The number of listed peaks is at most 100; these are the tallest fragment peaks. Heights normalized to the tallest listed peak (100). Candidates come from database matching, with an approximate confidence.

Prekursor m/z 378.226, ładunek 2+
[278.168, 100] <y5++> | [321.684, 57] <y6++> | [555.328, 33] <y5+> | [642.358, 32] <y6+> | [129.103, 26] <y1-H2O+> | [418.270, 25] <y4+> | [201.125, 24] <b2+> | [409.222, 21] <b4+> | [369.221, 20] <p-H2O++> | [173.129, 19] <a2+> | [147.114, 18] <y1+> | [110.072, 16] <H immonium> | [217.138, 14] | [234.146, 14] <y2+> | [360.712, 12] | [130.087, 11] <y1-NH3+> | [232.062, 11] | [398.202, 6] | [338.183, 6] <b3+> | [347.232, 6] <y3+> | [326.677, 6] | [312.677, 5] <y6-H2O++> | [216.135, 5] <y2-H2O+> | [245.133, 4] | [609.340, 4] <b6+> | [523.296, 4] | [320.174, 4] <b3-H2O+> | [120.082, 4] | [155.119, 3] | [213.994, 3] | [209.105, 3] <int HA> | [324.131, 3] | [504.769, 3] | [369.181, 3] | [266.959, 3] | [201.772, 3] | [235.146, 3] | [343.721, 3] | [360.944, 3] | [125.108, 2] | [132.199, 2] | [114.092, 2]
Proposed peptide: LSHAISK
Confidence: 99%
Modified residues: none
Chemical formula: C33H58N10O10
Intensity explained: 83%
Bonds covered: 6 of 6
Source protein: Dystrobrevin beta (DTNB, O60941)
Location: 299-305
Protein's organism: Homo sapiens
Neutral mass: 754.437 Da
Order taken from the database: none

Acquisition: This sample is of Homo sapiens origin. Digested with trypsin. Fragmentation was done with HCD.